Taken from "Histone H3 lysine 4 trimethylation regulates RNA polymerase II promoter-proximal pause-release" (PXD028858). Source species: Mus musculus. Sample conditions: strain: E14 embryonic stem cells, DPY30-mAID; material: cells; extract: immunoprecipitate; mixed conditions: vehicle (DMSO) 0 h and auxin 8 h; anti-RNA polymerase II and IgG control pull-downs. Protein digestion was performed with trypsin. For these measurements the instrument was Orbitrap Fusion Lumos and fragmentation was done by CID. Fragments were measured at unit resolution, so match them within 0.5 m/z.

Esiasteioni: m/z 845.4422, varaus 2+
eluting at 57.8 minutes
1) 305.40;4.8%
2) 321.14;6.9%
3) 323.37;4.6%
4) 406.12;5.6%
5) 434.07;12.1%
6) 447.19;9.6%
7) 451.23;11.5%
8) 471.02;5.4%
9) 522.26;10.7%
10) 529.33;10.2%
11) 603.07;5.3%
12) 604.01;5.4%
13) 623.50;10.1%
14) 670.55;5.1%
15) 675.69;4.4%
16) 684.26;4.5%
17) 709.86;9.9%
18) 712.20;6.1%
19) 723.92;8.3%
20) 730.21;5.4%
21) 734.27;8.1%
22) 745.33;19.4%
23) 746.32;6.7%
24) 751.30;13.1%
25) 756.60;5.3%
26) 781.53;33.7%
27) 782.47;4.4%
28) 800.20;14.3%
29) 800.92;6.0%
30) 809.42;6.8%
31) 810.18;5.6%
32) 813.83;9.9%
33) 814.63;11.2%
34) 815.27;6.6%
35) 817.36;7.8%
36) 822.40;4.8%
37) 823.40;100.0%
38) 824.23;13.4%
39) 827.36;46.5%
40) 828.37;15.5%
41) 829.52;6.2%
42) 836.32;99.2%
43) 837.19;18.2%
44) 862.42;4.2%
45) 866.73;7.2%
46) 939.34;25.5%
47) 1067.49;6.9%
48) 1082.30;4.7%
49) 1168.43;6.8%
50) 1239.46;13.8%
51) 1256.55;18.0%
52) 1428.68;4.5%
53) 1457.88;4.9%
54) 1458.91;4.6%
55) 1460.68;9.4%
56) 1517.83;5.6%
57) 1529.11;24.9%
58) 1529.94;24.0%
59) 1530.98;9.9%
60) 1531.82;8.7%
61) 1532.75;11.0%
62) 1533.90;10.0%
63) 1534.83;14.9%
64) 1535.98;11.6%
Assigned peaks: 451.23 y1 +K(tmtpro); 522.26 y2 +A; 623.50 y3 +T; 751.30 y4 +Q; 1256.55 y9; 939.34 b6; 1067.49 b7 +Q; 1168.43 b8 +T; 1239.46 b9 +A; 734.27 y4-NH3; 406.12 a1; 434.07 b1 or y5^2; 836.32 precursor-H2O^2
Candidate sequences: {"(tmtpro)-ESSSEDQTAK(tmtpro)": 0.99}
Mods: a TMTpro tag on the N-terminus and a TMTpro tag on K10
Molecular formula: C57[13C]14H118N14[15N]4O28
Mass error: -0.9 ppm
Protein match: Protein PRRC2C (Prrc2c, Q3TLH4)
Residues the ladder does not order: S2-D6